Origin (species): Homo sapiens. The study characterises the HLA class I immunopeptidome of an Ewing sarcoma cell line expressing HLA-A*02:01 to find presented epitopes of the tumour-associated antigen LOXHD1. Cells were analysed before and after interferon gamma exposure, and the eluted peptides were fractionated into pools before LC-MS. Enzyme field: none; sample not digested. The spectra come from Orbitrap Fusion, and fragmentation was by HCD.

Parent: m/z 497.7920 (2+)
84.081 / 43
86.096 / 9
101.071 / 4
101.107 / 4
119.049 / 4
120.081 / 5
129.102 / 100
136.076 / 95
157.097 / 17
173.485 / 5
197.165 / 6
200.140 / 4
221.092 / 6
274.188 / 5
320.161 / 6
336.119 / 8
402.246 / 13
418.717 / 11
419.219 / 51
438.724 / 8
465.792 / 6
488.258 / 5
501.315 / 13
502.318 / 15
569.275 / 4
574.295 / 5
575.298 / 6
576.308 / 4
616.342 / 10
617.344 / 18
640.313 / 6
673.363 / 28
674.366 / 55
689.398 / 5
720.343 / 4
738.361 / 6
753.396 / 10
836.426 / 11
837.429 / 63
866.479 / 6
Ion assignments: 84.08 immonium K-NH3 | 753.40 y7+ | 86.10 immonium L/I | 465.79 parent-CH4SO++ | 866.48 y8+ | 640.31 y6+ | 120.08 immonium F | 689.40 y7-CH4SO+ | 569.28 y5+ | 101.11 a1+
Possible sequences: {"KLLAKM(+15.99)FGA": 0.90}
Mods: oxidation on M6; Error: +1.3 ppm; Matched intensity: 14%; Organism: Homo sapiens; Measured neutral mass: 993.569 Da; Order taken from the database: K5-A9
Likely co-fragmented peptide: GVYGDVQRV, charge 2, m/z 496.76; its peaks: 157.10 b2+ | 274.19 y2+ | 320.16 b3+ | 402.25 y3+ | 501.32 y4+ | 616.34 y5+ | 673.36 y6+ | 836.43 y7+